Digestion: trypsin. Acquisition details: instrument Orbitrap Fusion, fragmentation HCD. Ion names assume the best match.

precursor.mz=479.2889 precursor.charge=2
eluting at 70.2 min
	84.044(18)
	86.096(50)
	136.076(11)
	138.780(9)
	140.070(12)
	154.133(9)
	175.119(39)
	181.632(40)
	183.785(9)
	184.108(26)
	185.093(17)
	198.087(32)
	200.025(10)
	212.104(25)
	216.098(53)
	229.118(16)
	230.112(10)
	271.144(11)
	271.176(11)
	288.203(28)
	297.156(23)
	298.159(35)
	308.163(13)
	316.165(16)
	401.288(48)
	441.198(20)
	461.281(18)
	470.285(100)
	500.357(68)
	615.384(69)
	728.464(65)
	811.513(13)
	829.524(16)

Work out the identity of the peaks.
y1 = 175.119, y2 = 288.203, y3 = 401.288, y4 = 500.357, y5 = 615.384, y6 = 728.464, y7 = 829.524, b2 = 230.112, y2-NH3 = 271.176, y7-H2O = 811.513, b2-H2O = 212.104, b4-NH3 = 441.198, parent-H2O^2 = 470.285, int LD = 229.118, Q-NH3 immonium = 84.044, L/I immonium = 86.096

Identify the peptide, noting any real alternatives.
- QTLDVLLR (confidence 99%)

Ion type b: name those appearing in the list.
b2.